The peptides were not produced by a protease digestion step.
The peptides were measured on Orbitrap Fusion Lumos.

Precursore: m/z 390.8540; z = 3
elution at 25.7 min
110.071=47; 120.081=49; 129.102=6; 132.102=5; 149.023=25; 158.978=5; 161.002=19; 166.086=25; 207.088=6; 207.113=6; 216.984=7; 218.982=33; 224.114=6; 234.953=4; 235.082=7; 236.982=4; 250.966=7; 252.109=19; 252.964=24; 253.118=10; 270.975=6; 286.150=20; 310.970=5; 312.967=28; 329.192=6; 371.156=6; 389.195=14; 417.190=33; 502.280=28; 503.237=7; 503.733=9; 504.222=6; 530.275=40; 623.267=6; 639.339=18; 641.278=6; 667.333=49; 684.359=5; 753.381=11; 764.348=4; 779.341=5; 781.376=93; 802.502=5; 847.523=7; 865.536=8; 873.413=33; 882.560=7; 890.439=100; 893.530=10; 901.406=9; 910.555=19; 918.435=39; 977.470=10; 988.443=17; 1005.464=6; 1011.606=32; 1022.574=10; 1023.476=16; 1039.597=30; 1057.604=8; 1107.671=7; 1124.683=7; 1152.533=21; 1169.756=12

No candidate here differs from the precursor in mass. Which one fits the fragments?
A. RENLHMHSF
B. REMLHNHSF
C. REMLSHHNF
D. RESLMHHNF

REMLHNHSF, candidate B. Tally of matched b and y ions: 7 for A, 12 for B, 7 for C and 5 for D.

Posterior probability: 99%
Assignments:
166.086 → y1+
253.118 → y2+
504.222 → y4+
641.278 → y5+
286.150 → b2+
417.190 → b3+
530.275 → b4+
667.333 → b5+
781.376 → b6+
918.435 → b7+
1005.464 → b8+
503.237 → b8++
623.267 → y5-H2O+
764.348 → b6-NH3+
901.406 → b7-NH3+
988.443 → b8-NH3+
389.195 → a3+
502.280 → a4+
639.339 → a5+
753.381 → a6+
890.439 → a7+
977.470 → a8+
224.114 → internal HN-CO
252.109 → internal HN
110.071 → Imm-H
120.081 → Imm-F